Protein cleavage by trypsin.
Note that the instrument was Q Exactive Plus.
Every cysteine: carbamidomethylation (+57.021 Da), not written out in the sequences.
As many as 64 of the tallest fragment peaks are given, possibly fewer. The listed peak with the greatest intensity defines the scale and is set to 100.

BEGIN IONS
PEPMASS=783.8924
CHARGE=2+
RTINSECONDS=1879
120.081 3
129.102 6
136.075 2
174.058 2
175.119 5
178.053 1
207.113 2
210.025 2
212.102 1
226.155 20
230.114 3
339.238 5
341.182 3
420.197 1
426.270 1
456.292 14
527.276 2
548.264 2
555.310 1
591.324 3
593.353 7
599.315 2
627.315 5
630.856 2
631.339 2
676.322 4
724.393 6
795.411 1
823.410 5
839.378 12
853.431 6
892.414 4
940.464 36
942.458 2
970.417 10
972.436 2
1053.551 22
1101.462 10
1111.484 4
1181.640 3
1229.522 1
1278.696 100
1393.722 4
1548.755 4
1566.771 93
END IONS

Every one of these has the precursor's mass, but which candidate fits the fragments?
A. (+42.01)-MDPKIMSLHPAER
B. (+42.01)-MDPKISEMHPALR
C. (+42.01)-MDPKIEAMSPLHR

Answer: B, (+42.01)-MDPKISEMHPALR.

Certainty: 99%
Peak labels:
m/z 174.058: b1
m/z 175.119: y1
m/z 226.155: internal PK
m/z 339.238: internal PKI
m/z 341.182: internal DPK
m/z 426.270: internal PKIS
m/z 456.292: y4
m/z 527.276: y9++
m/z 555.310: internal PKISE
m/z 591.324: y10++
m/z 593.353: y5
m/z 627.315: b5
m/z 631.339: y11-NH3++
m/z 724.393: y6
m/z 853.431: y7
m/z 940.464: y8
m/z 1053.551: y9
m/z 1111.484: b9
m/z 1181.640: y10
m/z 1278.696: y11
m/z 1393.722: y12
m/z 1566.771: precursor